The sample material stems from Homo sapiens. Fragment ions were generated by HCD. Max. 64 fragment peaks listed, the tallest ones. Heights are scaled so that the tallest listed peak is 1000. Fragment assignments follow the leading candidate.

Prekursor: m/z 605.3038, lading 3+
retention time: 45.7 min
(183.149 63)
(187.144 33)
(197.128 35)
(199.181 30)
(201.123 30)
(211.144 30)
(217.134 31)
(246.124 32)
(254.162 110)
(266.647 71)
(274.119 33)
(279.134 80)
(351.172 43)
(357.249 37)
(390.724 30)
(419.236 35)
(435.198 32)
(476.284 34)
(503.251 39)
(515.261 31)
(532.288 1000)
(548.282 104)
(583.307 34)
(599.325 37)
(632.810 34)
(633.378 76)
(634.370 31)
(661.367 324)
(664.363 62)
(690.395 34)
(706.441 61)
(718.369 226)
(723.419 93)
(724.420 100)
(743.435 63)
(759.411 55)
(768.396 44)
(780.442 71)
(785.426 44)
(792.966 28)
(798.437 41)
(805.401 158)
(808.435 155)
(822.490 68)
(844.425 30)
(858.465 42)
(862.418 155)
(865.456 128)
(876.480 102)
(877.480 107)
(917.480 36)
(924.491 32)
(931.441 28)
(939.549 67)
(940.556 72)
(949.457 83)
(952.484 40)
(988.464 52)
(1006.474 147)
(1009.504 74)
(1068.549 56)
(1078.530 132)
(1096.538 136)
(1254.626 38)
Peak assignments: 246.124 -> int. SW-CO, 254.162 -> int. PR, 266.647 -> y4++, 274.119 -> int. SW, 279.134 -> y2, 351.172 -> y5-NH3++, 435.198 -> b3, 515.261 -> y4-NH3, 532.288 -> y4, 548.282 -> b4, 632.810 -> b11-H2O++, 661.367 -> b5, 718.369 -> y5, 768.396 -> b13++, 780.442 -> a6, 805.401 -> y6, 808.435 -> b6, 862.418 -> y7, 865.456 -> b7, 924.491 -> a8, 931.441 -> y8-H2O, 949.457 -> y8, 952.484 -> b8, 988.464 -> y9-H2O, 1006.474 -> y9, 1009.504 -> b9, 1068.549 -> a10, 1078.530 -> b10-H2O, 1096.538 -> b10
Best hit: YRDLLFGSGSWPRPY
Estimated probability: 90%
Also possible: none close
Modifications: none; Molecular formula: C86H120N22O22; Matched intensity: 67%; Protein match: Beta-hexosaminidase subunit alpha (HEXA, P06865); Protein positions: 68-82; Measured neutral mass: 1812.890 Da